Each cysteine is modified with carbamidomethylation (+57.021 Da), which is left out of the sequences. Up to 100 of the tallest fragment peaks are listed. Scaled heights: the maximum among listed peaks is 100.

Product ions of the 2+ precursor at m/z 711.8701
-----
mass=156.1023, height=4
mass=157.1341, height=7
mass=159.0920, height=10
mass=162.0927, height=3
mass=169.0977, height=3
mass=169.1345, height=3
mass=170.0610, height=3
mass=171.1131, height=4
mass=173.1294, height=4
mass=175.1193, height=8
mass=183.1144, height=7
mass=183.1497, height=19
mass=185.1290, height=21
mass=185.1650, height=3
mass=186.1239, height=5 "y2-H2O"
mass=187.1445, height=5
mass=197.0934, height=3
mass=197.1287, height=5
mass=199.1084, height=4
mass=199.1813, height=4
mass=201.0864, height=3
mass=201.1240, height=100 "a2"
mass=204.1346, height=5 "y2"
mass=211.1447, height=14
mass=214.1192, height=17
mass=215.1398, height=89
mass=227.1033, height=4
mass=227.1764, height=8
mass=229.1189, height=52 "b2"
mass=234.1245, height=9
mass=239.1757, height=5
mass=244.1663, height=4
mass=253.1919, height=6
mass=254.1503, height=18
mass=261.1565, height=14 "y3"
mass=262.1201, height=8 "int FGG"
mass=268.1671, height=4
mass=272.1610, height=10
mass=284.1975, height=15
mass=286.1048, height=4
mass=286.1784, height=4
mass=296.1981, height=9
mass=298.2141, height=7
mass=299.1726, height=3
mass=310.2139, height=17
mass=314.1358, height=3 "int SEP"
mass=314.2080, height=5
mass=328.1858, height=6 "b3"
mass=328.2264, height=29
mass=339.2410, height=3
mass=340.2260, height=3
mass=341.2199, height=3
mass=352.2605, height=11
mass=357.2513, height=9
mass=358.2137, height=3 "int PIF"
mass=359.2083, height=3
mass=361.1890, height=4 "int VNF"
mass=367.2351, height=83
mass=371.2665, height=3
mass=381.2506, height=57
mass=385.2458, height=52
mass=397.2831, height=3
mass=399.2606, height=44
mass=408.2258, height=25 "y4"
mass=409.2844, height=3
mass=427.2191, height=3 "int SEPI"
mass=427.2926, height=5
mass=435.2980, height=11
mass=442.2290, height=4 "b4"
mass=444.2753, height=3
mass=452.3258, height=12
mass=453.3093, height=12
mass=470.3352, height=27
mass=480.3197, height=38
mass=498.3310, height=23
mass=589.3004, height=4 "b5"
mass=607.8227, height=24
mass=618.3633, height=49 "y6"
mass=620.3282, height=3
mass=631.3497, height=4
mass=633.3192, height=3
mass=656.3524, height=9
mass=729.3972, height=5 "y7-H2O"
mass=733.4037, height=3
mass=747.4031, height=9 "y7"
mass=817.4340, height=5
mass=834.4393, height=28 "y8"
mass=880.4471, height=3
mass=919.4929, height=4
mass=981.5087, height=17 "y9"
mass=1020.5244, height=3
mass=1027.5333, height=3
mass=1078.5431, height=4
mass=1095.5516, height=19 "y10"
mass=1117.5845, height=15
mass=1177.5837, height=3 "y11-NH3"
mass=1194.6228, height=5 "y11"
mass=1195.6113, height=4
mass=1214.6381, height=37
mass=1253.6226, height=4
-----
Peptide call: DIVNFSEPIFGGK, probability 99%
Mods: none; Molecular formula: C66H99N15O20; Theoretical neutral mass: 1421.7191 Da; Precursor mass error: +4.6 ppm; Intensity explained: 28%; Bonds covered: 9 of 12; Order not shown by the fragments: D1-I2, P8-I9, G12-K13

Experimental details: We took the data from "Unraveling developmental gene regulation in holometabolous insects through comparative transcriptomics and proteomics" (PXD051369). The sample was sourced from Bombyx mori. Sample conditions: material: whole animal; time: pupa, day 3 post-pupation; stage: pupa. Digestion protease: trypsin. Spectra from Orbitrap Exploris 480, fragmentation method HCD.